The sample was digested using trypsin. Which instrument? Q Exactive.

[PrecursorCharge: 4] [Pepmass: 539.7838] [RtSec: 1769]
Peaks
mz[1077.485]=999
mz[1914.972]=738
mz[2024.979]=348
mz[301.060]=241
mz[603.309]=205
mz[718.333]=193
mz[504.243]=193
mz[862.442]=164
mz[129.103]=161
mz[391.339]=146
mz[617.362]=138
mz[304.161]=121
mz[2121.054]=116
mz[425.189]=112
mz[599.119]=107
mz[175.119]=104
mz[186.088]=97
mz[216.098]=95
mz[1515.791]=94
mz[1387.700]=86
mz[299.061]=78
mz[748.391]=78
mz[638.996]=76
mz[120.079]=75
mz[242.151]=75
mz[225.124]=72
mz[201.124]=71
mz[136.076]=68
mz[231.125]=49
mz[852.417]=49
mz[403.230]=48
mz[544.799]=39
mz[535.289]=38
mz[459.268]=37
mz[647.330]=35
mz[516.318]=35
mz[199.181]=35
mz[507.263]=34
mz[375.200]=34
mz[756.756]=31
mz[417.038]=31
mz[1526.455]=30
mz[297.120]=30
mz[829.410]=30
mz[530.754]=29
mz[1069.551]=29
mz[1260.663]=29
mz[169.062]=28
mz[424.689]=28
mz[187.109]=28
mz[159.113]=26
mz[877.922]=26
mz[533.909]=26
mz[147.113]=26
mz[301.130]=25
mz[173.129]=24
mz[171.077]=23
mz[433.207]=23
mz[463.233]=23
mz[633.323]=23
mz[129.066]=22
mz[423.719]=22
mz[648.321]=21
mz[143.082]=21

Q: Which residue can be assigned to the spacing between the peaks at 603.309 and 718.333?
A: The difference is 115.024, which corresponds to aspartate (D), residue mass 115.027.

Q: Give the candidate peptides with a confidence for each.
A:
  LQGQVDKHYAGLKDVAEER (99%)

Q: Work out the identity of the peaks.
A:
  129.066 internal-AG
  136.076 immonium Y
  175.119 y1+
  186.088 internal-QG
  225.124 b2-NH3+
  242.151 b2+
  301.130 internal-HY
  304.161 y2+
  423.719 y7++
  433.207 y3+
  463.233 y12+++
  504.243 y4+
  535.289 precursor-H2O++++
  603.309 y5+
  638.996 y17+++
  647.330 b12-NH3++
  718.333 y6+
  829.410 y7-NH3+
  1069.551 b9+
  1387.700 y12+
  1515.791 y13+
  1914.972 y17+

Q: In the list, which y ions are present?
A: y1, y2, y3, y4, y5, y6, y7, y12, y13 and y17.

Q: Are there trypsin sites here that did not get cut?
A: Number missed: 2, directly after K7 and K13.

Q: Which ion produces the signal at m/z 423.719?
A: At m/z 423.719: y7++, corresponding to the last 7 residues (KDVAEER), charge 2+.

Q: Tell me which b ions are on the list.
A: b2 and b9.